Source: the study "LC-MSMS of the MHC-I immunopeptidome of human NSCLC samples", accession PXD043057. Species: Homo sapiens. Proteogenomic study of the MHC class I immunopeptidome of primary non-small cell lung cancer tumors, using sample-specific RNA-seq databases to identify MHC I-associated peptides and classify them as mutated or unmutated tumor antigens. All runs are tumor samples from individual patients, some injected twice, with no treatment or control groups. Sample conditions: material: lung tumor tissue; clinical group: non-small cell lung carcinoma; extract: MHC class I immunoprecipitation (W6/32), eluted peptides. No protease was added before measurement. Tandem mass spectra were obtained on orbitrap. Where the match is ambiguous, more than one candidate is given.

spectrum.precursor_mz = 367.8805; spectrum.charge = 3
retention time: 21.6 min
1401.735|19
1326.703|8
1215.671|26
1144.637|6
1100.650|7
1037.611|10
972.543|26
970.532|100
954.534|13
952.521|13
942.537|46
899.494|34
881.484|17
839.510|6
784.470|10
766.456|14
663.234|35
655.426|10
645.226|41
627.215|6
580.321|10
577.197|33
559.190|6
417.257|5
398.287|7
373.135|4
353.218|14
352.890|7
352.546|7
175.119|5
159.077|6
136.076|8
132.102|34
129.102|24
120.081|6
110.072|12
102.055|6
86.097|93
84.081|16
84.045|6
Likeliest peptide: KIREKEDAI (medium); RLKEKEDAL (very low)
The evidence is split between these peptides.
Observed mass: 1100.620 Da
Marked peaks for the leading candidate:
1401.735|19 "?"
1326.703|8 "?"
1215.671|26 "?"
1144.637|6 "?"
1100.650|7 "?"
1037.611|10 "?"
972.543|26 "?"
970.532|100 "b8"
954.534|13 "?"
952.521|13 "b8-18"
942.537|46 "a8"
899.494|34 "b7"
881.484|17 "b7-18"
839.510|6 "?"
784.470|10 "b6"
766.456|14 "b6-18"
663.234|35 "?"
655.426|10 "b5"
645.226|41 "?"
627.215|6 "?"
580.321|10 "?"
577.197|33 "?"
559.190|6 "?"
417.257|5 "?"
398.287|7 "b3"
373.135|4 "?"
353.218|14 "?"
352.890|7 "?"
352.546|7 "?"
175.119|5 "?"
159.077|6 "?"
136.076|8 "?"
132.102|34 "y1"
129.102|24 "?"
120.081|6 "?"
110.072|12 "?"
102.055|6 "Imm-E"
86.097|93 "Imm-L/I"
84.081|16 "Imm-K-17"
84.045|6 "Imm-E-18"